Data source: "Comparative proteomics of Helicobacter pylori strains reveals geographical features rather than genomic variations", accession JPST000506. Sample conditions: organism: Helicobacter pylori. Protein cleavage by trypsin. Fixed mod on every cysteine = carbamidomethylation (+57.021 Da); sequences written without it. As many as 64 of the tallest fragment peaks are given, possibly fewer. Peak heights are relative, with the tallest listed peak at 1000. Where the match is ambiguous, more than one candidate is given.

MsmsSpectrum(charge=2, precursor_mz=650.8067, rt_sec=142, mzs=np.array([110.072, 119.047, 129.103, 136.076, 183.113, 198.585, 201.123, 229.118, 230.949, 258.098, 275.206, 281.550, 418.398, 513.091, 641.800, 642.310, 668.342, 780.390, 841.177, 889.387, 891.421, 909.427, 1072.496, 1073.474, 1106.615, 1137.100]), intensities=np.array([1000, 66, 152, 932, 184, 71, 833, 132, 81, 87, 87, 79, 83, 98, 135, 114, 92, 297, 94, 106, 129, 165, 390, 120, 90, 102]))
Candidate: EVYEDENFKK
Confidence: 90%
PTMs: none
Formula: C58H85N13O21
Monoisotopic mass: 1299.5983 Da
Mass error: +0.4 ppm
Neutral mass: 1299.599 Da
Order taken from the database: E1-V2, D5-F8
What each peak is:
275.206,y2
780.390,y6
909.427,y7
1072.496,y8
229.118,b2
129.103,y1-H2O
891.421,y7-H2O
201.123,a2
641.800,precursor-H2O(2+)
136.076,imm Y